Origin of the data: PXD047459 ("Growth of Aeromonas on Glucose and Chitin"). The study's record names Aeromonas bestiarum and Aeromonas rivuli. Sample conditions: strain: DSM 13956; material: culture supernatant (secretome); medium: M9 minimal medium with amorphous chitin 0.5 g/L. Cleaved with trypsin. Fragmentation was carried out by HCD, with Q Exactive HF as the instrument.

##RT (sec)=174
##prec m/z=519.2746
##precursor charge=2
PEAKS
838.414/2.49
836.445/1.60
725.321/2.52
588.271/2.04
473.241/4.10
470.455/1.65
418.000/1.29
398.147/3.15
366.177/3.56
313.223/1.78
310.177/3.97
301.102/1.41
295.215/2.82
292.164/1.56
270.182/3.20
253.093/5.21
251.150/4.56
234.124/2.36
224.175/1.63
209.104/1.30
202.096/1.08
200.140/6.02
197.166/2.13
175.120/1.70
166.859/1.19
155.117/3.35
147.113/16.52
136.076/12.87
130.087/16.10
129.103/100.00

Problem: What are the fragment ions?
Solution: 147.11 = y1 +K, 310.18 = y2 +Y, 473.24 = y3 +Y, 588.27 = y4 +D, 725.32 = y5 +H, 838.41 = y6 +L, 200.14 = b2 +AK, 313.22 = b3 +L, 129.10 = y1-H2O, 130.09 = y1-NH3, 292.16 = y2-H2O, 295.22 = b3-H2O, 366.18 = int(LHD), 136.08 = imm. Y

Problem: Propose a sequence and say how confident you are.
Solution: {"AKLHDYYK": "confident"}

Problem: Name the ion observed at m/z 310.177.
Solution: You are looking at y2 at m/z 310.177, which corresponds to the last 2 residues (YK), charge 1+.